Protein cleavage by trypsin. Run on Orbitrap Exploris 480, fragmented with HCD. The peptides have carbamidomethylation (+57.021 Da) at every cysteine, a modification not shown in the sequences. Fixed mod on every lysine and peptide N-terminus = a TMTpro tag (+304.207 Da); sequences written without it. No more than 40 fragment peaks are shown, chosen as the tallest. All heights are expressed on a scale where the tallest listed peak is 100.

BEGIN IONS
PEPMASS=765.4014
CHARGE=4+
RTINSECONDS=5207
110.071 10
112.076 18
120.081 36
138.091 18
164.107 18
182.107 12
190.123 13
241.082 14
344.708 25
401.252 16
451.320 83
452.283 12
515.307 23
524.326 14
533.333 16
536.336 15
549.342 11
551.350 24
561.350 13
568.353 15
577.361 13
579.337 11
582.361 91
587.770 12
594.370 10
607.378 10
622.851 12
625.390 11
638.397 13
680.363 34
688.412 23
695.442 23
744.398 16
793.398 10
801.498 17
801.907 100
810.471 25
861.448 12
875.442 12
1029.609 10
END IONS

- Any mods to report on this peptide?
  Nope.

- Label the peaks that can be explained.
  451.320 (y1); 582.361 (y2); 695.442 (y3); 810.471 (y4); 452.283 (b1); 551.350 (b2); 688.412 (b3); 344.708 (b3++); 801.498 (b4); 401.252 (b4++); 1029.609 (b6); 515.307 (b6++); 579.337 (b7++); 622.851 (b8++); 680.363 (b9++); 744.398 (b10++); 801.907 (b11++); 875.442 (b12++); 793.398 (b11-NH3++); 110.071 (immonium H); 120.081 (immonium F)

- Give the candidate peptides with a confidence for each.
  FVHLLDQSDQDFQEELDLMK (confident, 99%)

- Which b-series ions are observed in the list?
  b1, b2, b3, b4, b6, b7, b8, b9, b10, b11 and b12.